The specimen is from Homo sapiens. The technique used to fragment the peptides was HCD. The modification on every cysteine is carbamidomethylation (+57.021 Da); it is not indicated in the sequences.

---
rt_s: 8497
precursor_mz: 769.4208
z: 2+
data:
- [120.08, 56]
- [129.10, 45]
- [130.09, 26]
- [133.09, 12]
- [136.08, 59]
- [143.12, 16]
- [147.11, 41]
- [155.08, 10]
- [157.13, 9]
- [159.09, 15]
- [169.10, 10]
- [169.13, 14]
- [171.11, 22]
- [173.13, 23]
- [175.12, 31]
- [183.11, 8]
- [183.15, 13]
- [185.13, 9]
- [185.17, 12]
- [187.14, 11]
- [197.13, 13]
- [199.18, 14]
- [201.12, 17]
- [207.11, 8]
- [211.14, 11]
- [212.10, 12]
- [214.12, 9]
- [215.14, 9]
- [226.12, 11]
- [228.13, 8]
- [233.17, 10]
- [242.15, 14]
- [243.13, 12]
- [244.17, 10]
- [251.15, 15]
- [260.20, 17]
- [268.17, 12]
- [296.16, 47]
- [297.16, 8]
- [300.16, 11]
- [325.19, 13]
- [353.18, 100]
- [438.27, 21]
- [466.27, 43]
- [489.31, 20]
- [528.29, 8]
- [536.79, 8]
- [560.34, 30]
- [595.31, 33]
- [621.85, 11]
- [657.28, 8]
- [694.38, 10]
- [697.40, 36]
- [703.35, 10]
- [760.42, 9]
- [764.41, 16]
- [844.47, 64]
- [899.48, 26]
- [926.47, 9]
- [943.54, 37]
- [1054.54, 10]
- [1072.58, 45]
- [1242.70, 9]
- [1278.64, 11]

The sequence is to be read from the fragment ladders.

The 2+ precursor at m/z 769.4208 corresponds to a neutral mass of 1536.827 Da.

y-ion ladder, read starting at the C-terminus, from H2O plus a proton (19.018):
y1 147.11: +128.09 = K
y2 260.20: +113.09 = L/I
y? 489.31: +229.11 = possibly Q + T
y? 560.34: +71.03 = A
y? 697.40: +137.06 = H
y? 844.47: +147.07 = F
y? 943.54: +99.07 = V
y? 1072.58: +129.04 = E
y? 1242.70: +170.12 = possibly A + V, or G + L/I
Step from the final y ion to the whole peptide (MH+): 295.13 = a gap that this step does not resolve

b series, read from the N-terminus, starting from a proton (1.007):
b? 296.16: +295.15 = a gap that this step does not resolve
b? 353.18: +57.02 = G
b? 466.27: +113.09 = L/I
b? 595.31: +129.04 = E
b? 694.38: +99.07 = V
b? 1278.64: +584.26 = a gap that this step does not resolve
Gap between the last b ion and the whole peptide (MH+, less water): 241.18 = possibly K + L/I

These steps get as far as [295.15]GLEVFHA[229.11]LK, leaving the gaps open. Leu and Ile weigh the same, so both are written L.

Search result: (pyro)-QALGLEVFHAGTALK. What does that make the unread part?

295.15: (pyro)-QAL, 295.153 by calculation
229.11: GTA, 229.106 by calculation
Calculated mass 1536.830 Da; observed 1536.827 Da.

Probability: 99%
Ions assigned: b4+ 353.18 | y8+ 844.47 | Imm-F 120.08 | b3+ 296.16 | y10+ 1072.58 | y1-H2O+ 129.10 | b5+ 466.27 | y1+ 147.11 | y9+ 943.54 | y7+ 697.40 | b6+ 595.31 | y6+ 560.34 | y1-NH3+ 130.09 | internal-LG 171.11 | a5+ 438.27 | y5+ 489.31 | y2+ 260.20 | internal-LG-CO 143.12 | internal-ALG 242.15 | a4+ 325.19 | internal-LE 243.13 | a3+ 268.17 | internal-GLE 300.16 | b13+ 1278.64 | y12++ 621.85 | a2+ 155.08 | b7+ 694.38 | y12+ 1242.70 | internal-LE-CO 215.14 | internal-AL 185.13 | internal-AL-CO 157.13 | prec-H2O++ 760.42 | y10++ 536.79